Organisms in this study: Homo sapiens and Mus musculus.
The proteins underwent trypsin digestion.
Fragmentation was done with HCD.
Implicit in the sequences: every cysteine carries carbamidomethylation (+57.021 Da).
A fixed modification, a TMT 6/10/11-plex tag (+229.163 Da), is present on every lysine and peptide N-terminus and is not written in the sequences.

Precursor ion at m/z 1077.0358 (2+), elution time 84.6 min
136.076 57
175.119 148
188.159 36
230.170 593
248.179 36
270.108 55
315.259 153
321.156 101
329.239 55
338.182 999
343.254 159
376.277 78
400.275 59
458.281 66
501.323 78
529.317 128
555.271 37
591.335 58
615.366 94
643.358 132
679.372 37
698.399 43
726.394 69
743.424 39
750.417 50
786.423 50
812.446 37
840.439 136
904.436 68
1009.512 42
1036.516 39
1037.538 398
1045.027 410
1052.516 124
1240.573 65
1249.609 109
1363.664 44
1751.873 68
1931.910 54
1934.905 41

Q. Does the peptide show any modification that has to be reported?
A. Yes (oxidation on M5).

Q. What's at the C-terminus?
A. Residue: arginine (R).

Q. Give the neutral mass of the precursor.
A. It comes to 2152.057 Da, via (m/z − 1.00728) × 2.

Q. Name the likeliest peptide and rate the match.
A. IGENM(+15.99)NPDGMVALLDYR
Match probability: 99%

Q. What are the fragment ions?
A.
immonium Y 136.08
y1 175.12
intact tag 230.17
int. PDG 270.11
a1 315.26
y2-17 321.16
y2 338.18
b1 343.25
b2 400.28
a3 501.32
b3 529.32
a4 615.37
b4 643.36
y5 679.37
b5-64 726.39
y6 750.42
b6-64 840.44
b6 904.44
y9 1037.54
prec-64^2+ 1045.03
b8-64 1052.52
b10-64 1240.57
y11 1249.61
y12 1363.66
b15-64 1751.87

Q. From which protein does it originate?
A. Translationally-controlled tumor protein (TPT1, P13693, Homo sapiens), residues 136 to 152 (other genes whose proteins hold it: 1).